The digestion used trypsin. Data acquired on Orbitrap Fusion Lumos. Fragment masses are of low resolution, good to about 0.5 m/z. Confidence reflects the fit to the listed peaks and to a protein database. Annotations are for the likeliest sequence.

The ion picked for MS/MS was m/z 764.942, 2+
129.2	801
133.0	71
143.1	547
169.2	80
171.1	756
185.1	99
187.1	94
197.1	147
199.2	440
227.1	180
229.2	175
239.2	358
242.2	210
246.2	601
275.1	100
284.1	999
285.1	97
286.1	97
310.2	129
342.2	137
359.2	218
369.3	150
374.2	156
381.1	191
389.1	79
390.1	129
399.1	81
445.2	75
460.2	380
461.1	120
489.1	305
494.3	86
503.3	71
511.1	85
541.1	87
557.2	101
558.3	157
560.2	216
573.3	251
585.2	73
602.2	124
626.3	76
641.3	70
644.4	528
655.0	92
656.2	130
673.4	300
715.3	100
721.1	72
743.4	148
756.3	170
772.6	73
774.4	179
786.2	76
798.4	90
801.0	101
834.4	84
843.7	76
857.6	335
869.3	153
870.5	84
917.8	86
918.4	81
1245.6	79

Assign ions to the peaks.
143.1	a2
171.1	b2
229.2	y2-17
246.2	y2
284.1	b3
342.2	y3-17
359.2	y3
369.3	a4
460.2	y4
461.1	y4 iso1
494.3	b5-18
573.3	y5
626.3	y6-18
644.4	y6
743.4	y7
786.2	b7
857.6	y8
1245.6	y11

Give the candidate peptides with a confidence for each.
GLLLDC(cam)NVALTLKV (prob. 99%)

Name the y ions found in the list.
y2, y3, y4, y5, y6, y7, y8 and y11.